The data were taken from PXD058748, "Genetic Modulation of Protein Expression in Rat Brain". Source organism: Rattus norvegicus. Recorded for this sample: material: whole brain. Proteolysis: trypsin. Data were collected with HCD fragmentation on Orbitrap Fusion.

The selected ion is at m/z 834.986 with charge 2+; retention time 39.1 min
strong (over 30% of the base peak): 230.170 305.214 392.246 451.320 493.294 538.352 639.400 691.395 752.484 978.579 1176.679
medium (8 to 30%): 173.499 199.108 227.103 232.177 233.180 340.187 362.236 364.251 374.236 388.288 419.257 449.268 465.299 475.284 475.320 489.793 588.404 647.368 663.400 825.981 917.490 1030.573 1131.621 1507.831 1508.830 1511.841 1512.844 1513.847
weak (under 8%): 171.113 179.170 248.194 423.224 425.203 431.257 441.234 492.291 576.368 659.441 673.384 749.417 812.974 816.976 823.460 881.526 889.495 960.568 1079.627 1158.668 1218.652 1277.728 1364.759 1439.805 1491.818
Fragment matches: 451.320 is y1; 538.352 is y2; 639.400 is y3; 752.484 is y4; 881.526 is y5; 978.579 is y6; 489.793 is y6 2+; 1079.627 is y7; 1176.679 is y8; 1277.728 is y9; 392.246 is b1; 493.294 is b2; 691.395 is b4; 917.490 is b6; 1030.573 is b7; 1131.621 is b8; 1218.652 is b9; 960.568 is y6-H2O; 1158.668 is y8-H2O; 475.284 is b2-H2O; 673.384 is b4-H2O; 364.251 is a1; 465.299 is a2; 663.400 is a4; 889.495 is a6; 825.981 is precursor-H2O 2+; 171.113 is TP-CO internal; 199.108 is TP internal; 227.103 is PE internal; 340.187 is PEL internal; 425.203 is PTPE internal; 441.234 is TPEL internal; 305.214 is tag ion
Proposed sequence: [+304.2071]-STPTPELTSK[+304.2071] - confident
Chemical formula: C61[13C]14H127N13[15N]4O24
Bond coverage: 9 of 9
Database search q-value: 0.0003
Species: Rattus norvegicus
Stretches of unproven order: none